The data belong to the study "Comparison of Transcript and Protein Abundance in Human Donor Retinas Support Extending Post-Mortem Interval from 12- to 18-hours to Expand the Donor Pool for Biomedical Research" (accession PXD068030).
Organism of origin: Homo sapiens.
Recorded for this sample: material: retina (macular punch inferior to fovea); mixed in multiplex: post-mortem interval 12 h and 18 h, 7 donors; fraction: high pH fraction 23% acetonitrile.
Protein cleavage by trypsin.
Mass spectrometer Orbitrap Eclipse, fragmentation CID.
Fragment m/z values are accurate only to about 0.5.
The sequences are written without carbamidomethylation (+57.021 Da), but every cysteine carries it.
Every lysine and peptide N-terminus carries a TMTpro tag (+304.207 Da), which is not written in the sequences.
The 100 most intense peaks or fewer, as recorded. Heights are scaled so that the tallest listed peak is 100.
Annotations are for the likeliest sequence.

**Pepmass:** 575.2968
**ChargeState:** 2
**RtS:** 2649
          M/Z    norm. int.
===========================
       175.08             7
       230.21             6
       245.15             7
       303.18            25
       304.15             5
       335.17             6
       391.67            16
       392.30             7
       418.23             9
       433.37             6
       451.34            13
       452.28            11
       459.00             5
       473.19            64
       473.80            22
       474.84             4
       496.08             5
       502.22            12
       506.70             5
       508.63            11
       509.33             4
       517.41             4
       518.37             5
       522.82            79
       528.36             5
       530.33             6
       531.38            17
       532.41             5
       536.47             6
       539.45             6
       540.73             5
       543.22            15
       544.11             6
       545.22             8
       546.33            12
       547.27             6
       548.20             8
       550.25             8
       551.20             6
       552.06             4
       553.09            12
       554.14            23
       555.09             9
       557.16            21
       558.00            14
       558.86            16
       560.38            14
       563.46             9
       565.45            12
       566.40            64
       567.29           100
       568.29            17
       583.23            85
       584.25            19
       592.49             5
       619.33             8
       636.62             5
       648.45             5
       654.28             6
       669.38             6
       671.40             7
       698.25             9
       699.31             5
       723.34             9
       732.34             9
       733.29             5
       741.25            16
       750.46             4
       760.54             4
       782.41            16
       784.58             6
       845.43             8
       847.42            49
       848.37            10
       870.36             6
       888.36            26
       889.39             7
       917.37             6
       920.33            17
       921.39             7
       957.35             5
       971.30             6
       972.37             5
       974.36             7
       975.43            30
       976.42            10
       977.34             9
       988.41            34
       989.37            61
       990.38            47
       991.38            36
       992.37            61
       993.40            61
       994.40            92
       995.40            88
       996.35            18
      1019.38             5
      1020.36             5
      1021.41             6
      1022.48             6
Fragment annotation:
  175.08 y1 +R
  496.08 y4 +SFS
  583.23 y5 +S
  698.25 y6 +D
  567.29 b2 +FD
  654.28 b3 +S
  741.25 b4 +S
  888.36 b5 +F
  975.43 b6 +S
  245.15 y2-NH3
  723.34 b4-H2O
  870.36 b5-H2O
  957.35 b6-H2O
  566.40 precursor-H2O++
  568.29 b2 iso1
  584.25 y5 iso1
  699.31 y6 iso1
  889.39 b5 iso1
  976.42 b6 iso1
What it could be:
#1 FDSSFSR - almost certain
Mods: only the fixed ones
From protein: Zinc finger protein 22 (ZNF22, P17026)
Species: Homo sapiens
Precursor neutral mass: 1148.579 Da
Residues whose order the peaks leave open: none